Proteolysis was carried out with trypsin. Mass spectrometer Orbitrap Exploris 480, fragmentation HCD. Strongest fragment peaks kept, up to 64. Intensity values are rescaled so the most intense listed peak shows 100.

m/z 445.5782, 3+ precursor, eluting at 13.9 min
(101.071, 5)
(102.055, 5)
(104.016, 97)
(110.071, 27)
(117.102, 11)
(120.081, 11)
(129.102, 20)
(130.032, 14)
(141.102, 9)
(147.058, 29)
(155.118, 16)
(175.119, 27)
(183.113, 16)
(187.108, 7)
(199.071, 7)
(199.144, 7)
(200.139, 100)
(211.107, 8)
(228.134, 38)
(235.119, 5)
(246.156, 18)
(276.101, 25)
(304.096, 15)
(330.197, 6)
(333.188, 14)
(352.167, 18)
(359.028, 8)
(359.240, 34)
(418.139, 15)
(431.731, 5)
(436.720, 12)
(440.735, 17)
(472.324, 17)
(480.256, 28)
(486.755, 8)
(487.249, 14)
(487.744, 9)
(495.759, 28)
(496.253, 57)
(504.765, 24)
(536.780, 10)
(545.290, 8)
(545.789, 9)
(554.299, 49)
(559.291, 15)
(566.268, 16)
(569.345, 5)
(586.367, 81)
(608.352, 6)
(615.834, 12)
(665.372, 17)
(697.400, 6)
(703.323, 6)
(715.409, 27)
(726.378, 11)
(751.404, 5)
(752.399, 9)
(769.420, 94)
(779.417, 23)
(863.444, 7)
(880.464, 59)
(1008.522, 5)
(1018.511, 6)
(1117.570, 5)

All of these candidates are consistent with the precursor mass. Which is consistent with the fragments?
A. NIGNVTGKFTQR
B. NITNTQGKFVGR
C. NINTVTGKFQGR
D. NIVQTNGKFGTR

Best fit: D

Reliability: 99%
Peak annotations: 101.07 = immonium Q; 120.08 = immonium F; 175.12 = y1; 200.14 = a2; 211.11 = b2-NH3; 228.13 = b2; 333.19 = y3; 431.73 = y8-H2O++; 440.74 = y8++; 480.26 = y4; 495.76 = y9-H2O++; 496.25 = y9-NH3++; 504.77 = y9++; 545.29 = y10-H2O++; 545.79 = y10-NH3++; 554.30 = y10++; 608.35 = y5; 665.37 = y6; 779.42 = y7; 863.44 = y8-NH3; 880.46 = y8; 1008.52 = y9